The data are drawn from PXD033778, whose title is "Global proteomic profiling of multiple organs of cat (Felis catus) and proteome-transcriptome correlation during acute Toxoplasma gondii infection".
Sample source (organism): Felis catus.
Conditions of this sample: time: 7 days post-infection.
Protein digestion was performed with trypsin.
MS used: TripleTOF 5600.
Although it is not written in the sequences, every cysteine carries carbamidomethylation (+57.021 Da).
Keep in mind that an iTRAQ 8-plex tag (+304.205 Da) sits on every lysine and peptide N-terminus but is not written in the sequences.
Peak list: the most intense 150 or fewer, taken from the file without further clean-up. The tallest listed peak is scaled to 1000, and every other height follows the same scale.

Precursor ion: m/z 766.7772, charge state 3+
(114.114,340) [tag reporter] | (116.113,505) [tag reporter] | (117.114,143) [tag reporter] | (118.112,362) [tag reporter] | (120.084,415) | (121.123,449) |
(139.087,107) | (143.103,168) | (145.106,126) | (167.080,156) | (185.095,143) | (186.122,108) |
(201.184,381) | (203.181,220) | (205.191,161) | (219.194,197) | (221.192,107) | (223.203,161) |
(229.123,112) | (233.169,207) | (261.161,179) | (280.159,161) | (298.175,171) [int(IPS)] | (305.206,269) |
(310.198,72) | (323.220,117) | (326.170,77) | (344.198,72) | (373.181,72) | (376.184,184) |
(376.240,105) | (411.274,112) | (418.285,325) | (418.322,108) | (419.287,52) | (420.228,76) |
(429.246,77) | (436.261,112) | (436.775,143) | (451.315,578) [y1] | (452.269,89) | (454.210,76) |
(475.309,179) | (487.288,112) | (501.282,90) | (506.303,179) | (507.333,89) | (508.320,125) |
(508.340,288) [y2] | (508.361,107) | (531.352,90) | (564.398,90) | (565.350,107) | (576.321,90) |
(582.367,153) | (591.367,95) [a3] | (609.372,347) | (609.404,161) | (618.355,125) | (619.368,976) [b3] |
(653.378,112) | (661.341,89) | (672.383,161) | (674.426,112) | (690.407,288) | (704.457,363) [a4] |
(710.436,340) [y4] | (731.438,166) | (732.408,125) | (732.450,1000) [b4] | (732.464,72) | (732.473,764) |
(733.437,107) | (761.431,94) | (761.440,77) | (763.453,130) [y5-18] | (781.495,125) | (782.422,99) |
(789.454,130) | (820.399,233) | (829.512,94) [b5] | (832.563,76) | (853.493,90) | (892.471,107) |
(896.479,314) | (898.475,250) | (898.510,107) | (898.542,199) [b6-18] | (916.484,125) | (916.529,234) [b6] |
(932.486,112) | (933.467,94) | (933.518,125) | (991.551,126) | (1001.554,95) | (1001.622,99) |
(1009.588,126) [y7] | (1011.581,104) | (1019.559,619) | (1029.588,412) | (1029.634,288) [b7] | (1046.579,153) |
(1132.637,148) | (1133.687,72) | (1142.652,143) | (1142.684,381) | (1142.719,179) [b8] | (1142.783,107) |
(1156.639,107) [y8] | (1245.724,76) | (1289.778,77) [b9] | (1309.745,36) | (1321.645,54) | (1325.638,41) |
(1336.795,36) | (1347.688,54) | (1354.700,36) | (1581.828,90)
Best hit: ISNIPSLIFLDATTGK (0.90)
Elemental formula: C91[13C]14H176N24[15N]2O30
Calculated monoisotopic mass: 2297.3456 Da
Error: -15.6 ppm
Explained intensity: 31%
Taxon: Felis catus
Observed mass: 2297.310 Da